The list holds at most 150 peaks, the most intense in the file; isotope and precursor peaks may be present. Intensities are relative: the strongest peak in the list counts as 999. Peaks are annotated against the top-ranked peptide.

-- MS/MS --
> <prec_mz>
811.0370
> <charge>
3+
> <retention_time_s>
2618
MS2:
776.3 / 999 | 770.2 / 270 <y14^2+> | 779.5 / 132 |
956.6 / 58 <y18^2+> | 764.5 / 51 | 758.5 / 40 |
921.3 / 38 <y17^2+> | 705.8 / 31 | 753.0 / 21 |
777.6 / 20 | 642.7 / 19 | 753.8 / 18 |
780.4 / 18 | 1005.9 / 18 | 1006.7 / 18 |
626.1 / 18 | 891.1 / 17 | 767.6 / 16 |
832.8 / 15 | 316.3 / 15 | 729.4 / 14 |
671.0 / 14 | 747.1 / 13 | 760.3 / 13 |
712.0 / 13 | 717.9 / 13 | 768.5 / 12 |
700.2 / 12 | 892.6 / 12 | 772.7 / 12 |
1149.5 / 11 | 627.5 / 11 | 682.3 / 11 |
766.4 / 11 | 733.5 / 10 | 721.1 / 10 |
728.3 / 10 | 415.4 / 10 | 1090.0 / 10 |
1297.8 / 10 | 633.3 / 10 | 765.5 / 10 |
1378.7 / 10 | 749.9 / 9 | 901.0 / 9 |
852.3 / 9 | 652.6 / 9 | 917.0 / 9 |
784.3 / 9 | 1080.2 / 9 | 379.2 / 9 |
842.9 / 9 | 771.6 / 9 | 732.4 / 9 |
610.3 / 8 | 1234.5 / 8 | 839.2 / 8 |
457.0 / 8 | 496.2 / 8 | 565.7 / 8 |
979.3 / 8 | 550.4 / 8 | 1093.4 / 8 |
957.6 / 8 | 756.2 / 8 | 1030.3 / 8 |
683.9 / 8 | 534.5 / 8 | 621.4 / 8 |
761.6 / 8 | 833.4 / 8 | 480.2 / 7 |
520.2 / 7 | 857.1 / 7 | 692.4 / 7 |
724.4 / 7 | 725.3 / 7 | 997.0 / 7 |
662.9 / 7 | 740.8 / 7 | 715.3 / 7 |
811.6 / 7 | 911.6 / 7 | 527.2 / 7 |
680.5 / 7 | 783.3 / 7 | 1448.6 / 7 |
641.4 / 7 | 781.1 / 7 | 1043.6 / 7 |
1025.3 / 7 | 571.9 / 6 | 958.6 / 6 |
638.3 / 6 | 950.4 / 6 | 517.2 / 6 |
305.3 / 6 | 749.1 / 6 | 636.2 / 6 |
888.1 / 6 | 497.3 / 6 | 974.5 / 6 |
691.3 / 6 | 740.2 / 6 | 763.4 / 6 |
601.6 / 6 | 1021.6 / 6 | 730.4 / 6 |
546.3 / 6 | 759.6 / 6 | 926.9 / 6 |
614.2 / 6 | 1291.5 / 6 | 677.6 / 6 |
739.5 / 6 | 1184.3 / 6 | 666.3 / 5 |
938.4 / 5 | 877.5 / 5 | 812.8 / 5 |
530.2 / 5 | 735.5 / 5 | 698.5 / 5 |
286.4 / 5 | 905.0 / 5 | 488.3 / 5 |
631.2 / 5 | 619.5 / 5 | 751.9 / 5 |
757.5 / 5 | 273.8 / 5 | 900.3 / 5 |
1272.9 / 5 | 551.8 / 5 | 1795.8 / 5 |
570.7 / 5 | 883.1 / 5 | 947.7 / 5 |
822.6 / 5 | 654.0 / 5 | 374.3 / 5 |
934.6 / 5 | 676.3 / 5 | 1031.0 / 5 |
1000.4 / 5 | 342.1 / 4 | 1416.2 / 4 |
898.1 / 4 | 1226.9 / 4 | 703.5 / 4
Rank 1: MVC(+57.02)EAADDAPSSEEEAIVVLC(+57.02)K(+8.01) - likely, 75%
Measured neutral mass: 2430.089 Da

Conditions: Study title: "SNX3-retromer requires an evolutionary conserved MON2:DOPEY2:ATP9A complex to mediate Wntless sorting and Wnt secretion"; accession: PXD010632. Biological source: Homo sapiens. Recorded for this sample: strain: RPE-1; material: cell lysate; extract: GFP nanotrap immunoprecipitation; silac channels: GFP (light), GFP-SNX3 (medium), GFP-SNX12 (heavy). Protease used: trypsin. Precursors were fragmented using CID; instrument: LTQ Orbitrap Velos. The fragment scans are low resolution (about ±0.5 m/z).